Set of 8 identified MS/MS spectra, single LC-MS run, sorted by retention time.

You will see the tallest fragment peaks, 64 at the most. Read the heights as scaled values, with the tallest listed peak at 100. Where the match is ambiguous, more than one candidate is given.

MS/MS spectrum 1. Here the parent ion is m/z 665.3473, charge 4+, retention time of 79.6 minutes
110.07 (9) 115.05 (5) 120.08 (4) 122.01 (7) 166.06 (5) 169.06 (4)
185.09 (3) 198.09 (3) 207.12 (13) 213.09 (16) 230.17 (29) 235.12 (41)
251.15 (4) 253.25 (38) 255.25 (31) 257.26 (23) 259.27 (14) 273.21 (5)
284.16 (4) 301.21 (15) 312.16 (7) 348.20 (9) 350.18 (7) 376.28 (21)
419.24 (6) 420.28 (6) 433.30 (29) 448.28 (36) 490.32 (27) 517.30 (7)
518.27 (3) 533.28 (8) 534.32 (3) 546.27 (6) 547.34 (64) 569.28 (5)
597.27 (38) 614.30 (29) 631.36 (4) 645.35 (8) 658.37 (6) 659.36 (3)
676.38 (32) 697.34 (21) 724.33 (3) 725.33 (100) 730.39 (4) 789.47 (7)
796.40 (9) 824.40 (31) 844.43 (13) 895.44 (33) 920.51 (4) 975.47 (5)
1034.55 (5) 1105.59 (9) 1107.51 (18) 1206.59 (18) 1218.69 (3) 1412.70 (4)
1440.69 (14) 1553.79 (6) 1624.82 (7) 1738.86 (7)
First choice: [+229.1629]-AFC[+45.9877]QVAPDVPHLANMLEGGGK[+229.1629] (90%)
Marked peaks:
| m/z | ion |
|---|---|
| 725.33 | b4 |
| 547.34 | y4 |
| 235.12 | PH internal |
| 597.27 | b3 |
| 448.28 | b2 |
| 895.44 | b6 |
| 676.38 | y5 |
| 824.40 | b5 |
| 230.17 | whole tag |
| 433.30 | y2 |
| 490.32 | y3 |
| 697.34 | a4 |
| 376.28 | y1 |
| 1206.59 | b9 |
| 1107.51 | b8 |
| 213.09 | PD internal |
| 301.21 | b1 |
| 1440.69 | b11 |
| 207.12 | PH-CO internal |
| 796.40 | a5 |
| 1105.59 | y9 |
| 110.07 | imm. H |
| 348.20 | PHL internal |
| 533.28 | PHLAN internal |
| 645.35 | y17+++ |
| 312.16 | PDV internal |
| 789.47 | y6 |
| 1624.82 | b13 |
| 1738.86 | b14 |
| 1553.79 | b12 |
| 658.37 | y5-H2O |
| 546.27 | PDVPH internal |
| 419.24 | PHLA internal |
| 420.28 | a2 |
| 569.28 | a3 |
| 115.05 | GG internal |
| 1034.55 | y8 |
| 273.21 | a1 |
| 120.08 | imm. F |
| 251.15 | HL internal |
| 920.51 | y7 |
| 1412.70 | a11 |
| 185.09 | PD-CO internal |
| 659.36 | y5-NH3 |

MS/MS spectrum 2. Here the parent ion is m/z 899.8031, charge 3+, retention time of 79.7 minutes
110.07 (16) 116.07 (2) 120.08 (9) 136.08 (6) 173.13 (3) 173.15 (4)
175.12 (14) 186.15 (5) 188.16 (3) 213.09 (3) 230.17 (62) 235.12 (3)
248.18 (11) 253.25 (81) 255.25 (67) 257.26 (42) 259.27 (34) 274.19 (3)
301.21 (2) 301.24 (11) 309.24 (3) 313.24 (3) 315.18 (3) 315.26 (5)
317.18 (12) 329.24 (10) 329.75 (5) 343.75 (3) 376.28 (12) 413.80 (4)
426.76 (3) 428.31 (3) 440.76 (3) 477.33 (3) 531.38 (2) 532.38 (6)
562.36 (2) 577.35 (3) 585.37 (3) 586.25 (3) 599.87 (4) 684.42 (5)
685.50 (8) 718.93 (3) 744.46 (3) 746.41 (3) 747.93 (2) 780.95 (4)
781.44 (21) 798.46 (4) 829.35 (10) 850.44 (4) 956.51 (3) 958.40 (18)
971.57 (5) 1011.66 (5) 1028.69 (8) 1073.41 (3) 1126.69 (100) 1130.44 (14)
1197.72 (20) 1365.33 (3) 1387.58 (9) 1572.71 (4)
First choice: [+229.1629]-VK[+229.1629]PDLDALGSLGDEGWYC[+45.9877]VR (90%)
Marked peaks:
| m/z | ion |
|---|---|
| 1126.69 | b6 |
| 230.17 | whole tag |
| 1197.72 | b7 |
| 958.40 | y7 |
| 175.12 | y1 |
| 1130.44 | y9 |
| 301.24 | a1 |
| 829.35 | y6 |
| 329.24 | b1 |
| 1387.58 | y12 |
| 136.08 | imm. Y |
| 1011.66 | b5 |
| 684.42 | b9++ |
| 274.19 | y2 |
| 718.93 | b10-H2O++ |
| 586.25 | y4 |
| 343.75 | b2++ |
| 1073.41 | y8 |

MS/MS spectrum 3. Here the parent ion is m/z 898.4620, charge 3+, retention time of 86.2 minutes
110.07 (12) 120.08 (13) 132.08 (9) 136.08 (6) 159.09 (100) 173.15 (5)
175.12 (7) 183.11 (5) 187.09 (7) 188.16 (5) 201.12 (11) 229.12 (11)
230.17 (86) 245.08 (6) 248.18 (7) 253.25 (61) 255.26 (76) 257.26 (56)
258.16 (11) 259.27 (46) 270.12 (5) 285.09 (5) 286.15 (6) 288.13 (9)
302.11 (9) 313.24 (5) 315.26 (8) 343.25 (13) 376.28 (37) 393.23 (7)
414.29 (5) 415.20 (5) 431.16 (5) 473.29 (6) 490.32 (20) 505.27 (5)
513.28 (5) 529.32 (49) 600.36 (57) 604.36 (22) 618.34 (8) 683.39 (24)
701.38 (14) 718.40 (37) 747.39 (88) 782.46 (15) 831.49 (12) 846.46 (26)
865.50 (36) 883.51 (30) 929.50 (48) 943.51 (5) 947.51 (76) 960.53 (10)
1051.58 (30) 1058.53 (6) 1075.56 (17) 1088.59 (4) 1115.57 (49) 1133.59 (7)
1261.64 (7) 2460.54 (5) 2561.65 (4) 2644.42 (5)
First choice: (+229.16)-LADAM(+15.99)VTWVEAWDEINNNK(+229.16) (99%)
Marked peaks:
| m/z | ion |
|---|---|
| 159.09 | imm. W |
| 747.39 | b5 |
| 230.17 | whole tag |
| 947.51 | b7 |
| 600.36 | b4 |
| 529.32 | b3 |
| 1115.57 | b8-H2O |
| 929.50 | b7-H2O |
| 718.40 | y4 |
| 376.28 | y1 |
| 883.51 | b7-CH4SO |
| 846.46 | b6 |
| 683.39 | b5-CH4SO |
| 604.36 | y3 |
| 490.32 | y2 |
| 1075.56 | y7 |
| 782.46 | b6-CH4SO |
| 701.38 | y4-NH3 |
| 343.25 | b1 |
| 831.49 | y5 |
| 258.16 | WV-CO internal |
| 229.12 | VE internal |
| 201.12 | VT internal |
| 960.53 | y6 |
| 288.13 | TW internal |
| 302.11 | WD internal |
| 315.26 | a1 |
| 1261.64 | y8 |
| 1133.59 | b8 |
| 245.08 | DE internal |
| 286.15 | WV internal |
| 1058.53 | y7-NH3 |
| 473.29 | y2-NH3 |
| 414.29 | b2 |
| 943.51 | y6-NH3 |
| 431.16 | WDE internal |
| 270.12 | TW-H2O internal |
| 415.20 | WVE internal |
| 183.11 | VT-H2O internal |

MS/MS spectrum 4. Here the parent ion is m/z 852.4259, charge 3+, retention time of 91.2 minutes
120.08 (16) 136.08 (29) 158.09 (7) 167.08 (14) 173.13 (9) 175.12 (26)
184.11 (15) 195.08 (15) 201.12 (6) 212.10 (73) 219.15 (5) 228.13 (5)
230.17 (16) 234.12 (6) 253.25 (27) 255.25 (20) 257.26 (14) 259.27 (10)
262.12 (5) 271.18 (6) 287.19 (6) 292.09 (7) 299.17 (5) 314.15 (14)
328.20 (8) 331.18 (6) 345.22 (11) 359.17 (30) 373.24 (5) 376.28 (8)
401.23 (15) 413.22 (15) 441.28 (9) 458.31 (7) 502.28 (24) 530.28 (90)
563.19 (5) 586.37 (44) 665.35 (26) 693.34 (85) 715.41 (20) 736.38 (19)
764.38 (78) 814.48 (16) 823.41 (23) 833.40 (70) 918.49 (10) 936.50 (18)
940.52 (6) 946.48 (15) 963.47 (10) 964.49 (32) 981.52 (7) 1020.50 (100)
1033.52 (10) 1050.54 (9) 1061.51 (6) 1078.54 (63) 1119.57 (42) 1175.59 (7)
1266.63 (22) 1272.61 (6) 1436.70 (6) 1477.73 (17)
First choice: [+229.1629]-GNEYASLNPNFVGC[+45.9877]VEGALGIR (90%)
Marked peaks:
| m/z | ion |
|---|---|
| 1020.50 | y10 |
| 530.28 | b3 |
| 693.34 | b4 |
| 764.38 | b5 |
| 212.10 | NP internal |
| 833.40 | b6-H2O |
| 1078.54 | b8 |
| 586.37 | y6 |
| 1119.57 | y11 |
| 964.49 | b7 |
| 359.17 | PNF internal |
| 136.08 | imm. Y |
| 665.35 | a4 |
| 175.12 | y1 |
| 502.28 | a3 |
| 1266.63 | y12 |
| 715.41 | y7 |
| 736.38 | a5 |
| 936.50 | a7 |
| 1477.73 | y14 |
| 120.08 | imm. F |
| 814.48 | y8 |
| 230.17 | whole tag |
| 946.48 | b7-H2O |
| 184.11 | NP-CO internal |
| 401.23 | b2 |
| 345.22 | y3 |
| 963.47 | y9 |
| 173.13 | SL-CO internal |
| 441.28 | y4-NH3 |
| 1050.54 | a8 |
| 328.20 | y3-NH3 |
| 1175.59 | b9 |
| 458.31 | y4 |
| 158.09 | y1-NH3 |
| 201.12 | SL internal |
| 1061.51 | b8-NH3 |
| 287.19 | b1 |
| 271.18 | y2-NH3 |
| 1436.70 | b11 |
| 234.12 | NF-CO internal |
| 1272.61 | b10-NH3 |
| 262.12 | NF internal |
| 299.17 | GALG internal |
| 373.24 | a2 |
| 228.13 | LN internal |

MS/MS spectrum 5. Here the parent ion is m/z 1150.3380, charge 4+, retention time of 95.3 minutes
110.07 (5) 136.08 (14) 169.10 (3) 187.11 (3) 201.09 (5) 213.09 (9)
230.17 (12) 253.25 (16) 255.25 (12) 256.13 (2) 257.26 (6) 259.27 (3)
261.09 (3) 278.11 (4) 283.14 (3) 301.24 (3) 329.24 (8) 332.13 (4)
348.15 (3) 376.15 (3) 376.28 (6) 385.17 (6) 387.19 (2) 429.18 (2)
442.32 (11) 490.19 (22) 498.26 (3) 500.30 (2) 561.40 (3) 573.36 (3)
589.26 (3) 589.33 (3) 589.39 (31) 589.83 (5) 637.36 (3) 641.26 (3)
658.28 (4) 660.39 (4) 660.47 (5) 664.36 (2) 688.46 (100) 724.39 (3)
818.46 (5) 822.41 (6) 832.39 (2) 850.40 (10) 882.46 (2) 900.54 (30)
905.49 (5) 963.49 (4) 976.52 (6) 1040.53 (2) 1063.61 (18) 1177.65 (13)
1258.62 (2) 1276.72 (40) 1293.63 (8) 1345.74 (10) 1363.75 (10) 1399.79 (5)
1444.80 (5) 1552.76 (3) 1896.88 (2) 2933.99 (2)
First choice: (+229.16)-VIFVPDYNVSVAEMLIPASELSQHISTAGMEASGTSNM(+15.99)K(+229.16) (90%)
Marked peaks:
| m/z | ion |
|---|---|
| 688.46 | b4 |
| 1276.72 | b9 |
| 589.39 | b3 |
| 900.54 | b6 |
| 490.19 | PDYN internal |
| 1063.61 | b7 |
| 136.08 | imm. Y |
| 1177.65 | b8 |
| 230.17 | whole tag |
| 442.32 | b2 |
| 1363.75 | b10 |
| 1345.74 | b10-H2O |
| 213.09 | PD internal |
| 1293.63 | y11-CH4SO |
| 329.24 | b1 |
| 385.17 | PASE internal |
| 376.28 | y1 |
| 660.47 | a4 |
| 201.09 | AE internal |
| 110.07 | imm. H |
| 818.46 | y6-CH4SO |
| 1444.80 | b11-H2O |
| 905.49 | y7-CH4SO |
| 278.11 | YN internal |
| 660.39 | y4-CH4SO |
| 332.13 | AEM internal |
| 498.26 | PASEL internal |
| 1552.76 | y14-CH4SO |
| 301.24 | a1 |
| 589.26 | PDYNV internal |
| 187.11 | VS internal |
| 573.36 | y3-CH4SO |
| 724.39 | y4 |
| 376.15 | PDY internal |
| 561.40 | a3 |
| 169.10 | PA internal |
| 637.36 | y3 |
| 261.09 | EM internal |
| 387.19 | SVAE internal |
| 1040.53 | y8 |
| 882.46 | y6 |
| 256.13 | PAS internal |

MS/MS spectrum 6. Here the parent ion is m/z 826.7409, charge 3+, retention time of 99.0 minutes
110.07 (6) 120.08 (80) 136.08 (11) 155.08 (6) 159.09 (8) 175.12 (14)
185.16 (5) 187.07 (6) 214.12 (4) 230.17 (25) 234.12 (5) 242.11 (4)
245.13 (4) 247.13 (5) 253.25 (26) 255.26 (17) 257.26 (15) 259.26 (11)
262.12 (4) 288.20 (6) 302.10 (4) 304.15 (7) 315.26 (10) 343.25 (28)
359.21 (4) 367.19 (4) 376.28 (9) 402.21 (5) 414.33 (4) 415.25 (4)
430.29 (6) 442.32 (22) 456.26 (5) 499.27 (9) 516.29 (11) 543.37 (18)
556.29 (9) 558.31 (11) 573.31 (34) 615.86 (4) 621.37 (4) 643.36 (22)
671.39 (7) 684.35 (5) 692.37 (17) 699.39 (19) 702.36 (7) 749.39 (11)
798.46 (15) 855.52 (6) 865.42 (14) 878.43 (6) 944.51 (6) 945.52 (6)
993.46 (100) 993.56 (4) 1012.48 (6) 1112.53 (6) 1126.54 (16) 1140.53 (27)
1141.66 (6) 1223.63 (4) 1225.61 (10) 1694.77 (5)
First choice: [+229.1629]-IVTC[+45.9877]GEDFLVNFYEGPPFR (90%)
Marked peaks:
| m/z | ion |
|---|---|
| 993.46 | b7 |
| 120.08 | imm. F |
| 573.31 | y5 |
| 343.25 | b1 |
| 1140.53 | b8 |
| 230.17 | whole tag |
| 442.32 | b2 |
| 543.37 | b3 |
| 692.37 | b4 |
| 1126.54 | y9 |
| 175.12 | y1 |
| 865.42 | y7 |
| 136.08 | imm. Y |
| 516.29 | y4 |
| 749.39 | b5 |
| 1225.61 | y10 |
| 315.26 | a1 |
| 499.27 | y4-NH3 |
| 556.29 | y5-NH3 |
| 702.36 | y6 |
| 878.43 | b6 |
| 155.08 | GP internal |
| 187.07 | GE internal |
| 1112.53 | a8 |
| 1012.48 | y8 |
| 402.21 | y3-NH3 |
| 234.12 | NF-CO internal |
| 684.35 | y6-H2O |
| 302.10 | GED internal |
| 262.12 | NF internal |
| 245.13 | PF internal |
| 214.12 | VN internal |
| 414.33 | a2 |

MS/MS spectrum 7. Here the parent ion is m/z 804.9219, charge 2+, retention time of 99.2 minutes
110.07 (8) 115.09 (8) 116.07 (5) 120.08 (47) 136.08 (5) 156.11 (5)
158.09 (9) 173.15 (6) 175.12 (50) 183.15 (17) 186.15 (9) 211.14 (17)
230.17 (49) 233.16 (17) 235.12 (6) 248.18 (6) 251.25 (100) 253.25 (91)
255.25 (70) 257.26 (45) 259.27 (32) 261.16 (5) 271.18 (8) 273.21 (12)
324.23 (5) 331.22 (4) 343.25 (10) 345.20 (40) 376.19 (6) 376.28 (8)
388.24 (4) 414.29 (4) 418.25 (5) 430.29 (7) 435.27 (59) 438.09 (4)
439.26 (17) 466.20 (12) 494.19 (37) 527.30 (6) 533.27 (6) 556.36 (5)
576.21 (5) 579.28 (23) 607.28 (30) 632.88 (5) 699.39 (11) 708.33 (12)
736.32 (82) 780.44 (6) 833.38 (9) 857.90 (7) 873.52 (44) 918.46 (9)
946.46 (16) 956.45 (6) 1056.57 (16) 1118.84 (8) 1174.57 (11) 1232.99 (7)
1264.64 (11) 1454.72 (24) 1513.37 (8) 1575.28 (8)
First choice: [+229.1629]-DC[+45.9877]LEPLLDFLR (90%)
Marked peaks:
| m/z | ion |
|---|---|
| 736.32 | b4 |
| 435.27 | y3 |
| 175.12 | y1 |
| 230.17 | whole tag |
| 120.08 | imm. F |
| 873.52 | y7 |
| 345.20 | b1 |
| 494.19 | b2 |
| 607.28 | b3 |
| 579.28 | a3 |
| 183.15 | PL-CO internal |
| 439.26 | PLLD internal |
| 211.14 | PL internal |
| 233.16 | FL-CO internal |
| 946.46 | b6 |
| 708.33 | a4 |
| 466.20 | a2 |
| 1264.64 | y10 |
| 1174.57 | b8 |
| 833.38 | b5 |
| 918.46 | a6 |
| 158.09 | y1-NH3 |
| 271.18 | y2-NH3 |
| 376.19 | LDF internal |
| 533.27 | y4-NH3 |
| 418.25 | y3-NH3 |
| 324.23 | PLL internal |
| 261.16 | FL internal |

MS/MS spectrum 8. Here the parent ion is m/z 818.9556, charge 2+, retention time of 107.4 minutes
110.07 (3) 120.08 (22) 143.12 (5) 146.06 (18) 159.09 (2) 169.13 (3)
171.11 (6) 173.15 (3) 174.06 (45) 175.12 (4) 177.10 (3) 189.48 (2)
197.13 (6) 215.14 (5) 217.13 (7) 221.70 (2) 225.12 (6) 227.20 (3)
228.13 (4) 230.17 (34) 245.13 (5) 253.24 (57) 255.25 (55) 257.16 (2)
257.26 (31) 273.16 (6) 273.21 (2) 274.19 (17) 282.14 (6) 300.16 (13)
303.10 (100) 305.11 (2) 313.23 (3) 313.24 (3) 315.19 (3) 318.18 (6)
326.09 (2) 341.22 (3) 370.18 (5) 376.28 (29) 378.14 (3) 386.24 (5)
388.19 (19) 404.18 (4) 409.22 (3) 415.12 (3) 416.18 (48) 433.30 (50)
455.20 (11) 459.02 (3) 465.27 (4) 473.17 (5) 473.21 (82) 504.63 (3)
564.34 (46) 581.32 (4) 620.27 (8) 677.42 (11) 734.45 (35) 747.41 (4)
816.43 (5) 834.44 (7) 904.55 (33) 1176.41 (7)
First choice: (+42.01)-MEIGFLGLGIMGK(+229.16) (99%)
Marked peaks:
| m/z | ion |
|---|---|
| 303.10 | b2 |
| 473.21 | b4 |
| 433.30 | y2 |
| 416.18 | b3 |
| 564.34 | y3 |
| 174.06 | b1 |
| 734.45 | y5 |
| 230.17 | whole tag |
| 904.55 | y7 |
| 376.28 | y1 |
| 120.08 | imm. F |
| 388.19 | a3 |
| 146.06 | a1 |
| 300.16 | EIG internal |
| 677.42 | y4 |
| 455.20 | b4-H2O |
| 620.27 | b5 |
| 171.11 | IG internal |
| 318.18 | IGF internal |
| 282.14 | EIG-H2O internal |
| 143.12 | IG-CO internal |
| 228.13 | GLG internal |
| 341.22 | LGLG internal |

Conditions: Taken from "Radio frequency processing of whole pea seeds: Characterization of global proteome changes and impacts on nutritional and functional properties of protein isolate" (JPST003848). Organism: Lathyrus oleraceus subsp. oleraceus. Experimental condition: material: seed protein isolate. Peptides were generated by digestion with trypsin. Note that the instrument was Q Exactive.